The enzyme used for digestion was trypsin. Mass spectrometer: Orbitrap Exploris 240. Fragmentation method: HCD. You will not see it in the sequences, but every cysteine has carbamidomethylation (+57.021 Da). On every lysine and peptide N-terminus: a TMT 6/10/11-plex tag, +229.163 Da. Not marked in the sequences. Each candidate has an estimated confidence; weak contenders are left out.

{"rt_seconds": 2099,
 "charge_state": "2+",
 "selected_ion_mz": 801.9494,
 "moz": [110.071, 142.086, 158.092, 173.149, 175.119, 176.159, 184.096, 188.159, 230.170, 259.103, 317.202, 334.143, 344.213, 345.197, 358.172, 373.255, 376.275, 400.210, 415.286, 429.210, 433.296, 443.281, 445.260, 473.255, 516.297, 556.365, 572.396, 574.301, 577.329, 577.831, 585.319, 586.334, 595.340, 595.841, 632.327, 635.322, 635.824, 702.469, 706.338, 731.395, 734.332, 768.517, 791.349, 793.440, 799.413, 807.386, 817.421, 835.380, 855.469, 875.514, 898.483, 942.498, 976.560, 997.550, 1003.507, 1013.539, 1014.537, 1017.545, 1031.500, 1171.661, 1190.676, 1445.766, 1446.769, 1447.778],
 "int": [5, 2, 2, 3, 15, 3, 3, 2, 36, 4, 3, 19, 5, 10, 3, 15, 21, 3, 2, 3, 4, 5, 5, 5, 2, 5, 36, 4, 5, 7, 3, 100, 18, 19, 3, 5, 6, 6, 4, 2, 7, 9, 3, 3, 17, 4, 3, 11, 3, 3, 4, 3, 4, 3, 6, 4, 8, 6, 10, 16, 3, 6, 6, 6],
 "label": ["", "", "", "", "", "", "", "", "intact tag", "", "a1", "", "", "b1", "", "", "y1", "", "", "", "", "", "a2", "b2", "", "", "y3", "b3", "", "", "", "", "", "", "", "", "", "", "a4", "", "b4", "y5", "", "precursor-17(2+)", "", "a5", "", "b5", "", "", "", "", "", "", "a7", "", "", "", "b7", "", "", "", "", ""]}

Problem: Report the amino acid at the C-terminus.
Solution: Lysine, K.

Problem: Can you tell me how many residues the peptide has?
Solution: 10 amino acid residues.

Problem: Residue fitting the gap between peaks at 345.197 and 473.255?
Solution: A residue mass of 128.059, that of glutamine (Q), matches the observed gap of 128.058.

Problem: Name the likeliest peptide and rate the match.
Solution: DQTCTPVPVK (prob. 0.99)

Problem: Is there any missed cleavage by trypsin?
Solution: Zero missed sites.

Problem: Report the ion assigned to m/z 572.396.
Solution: The ion y3 accounts for m/z 572.396: the last 3 residues (PVK), charge 1+.

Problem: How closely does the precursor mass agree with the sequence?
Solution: The computed m/z is 801.9499; the error is therefore -0.6 ppm.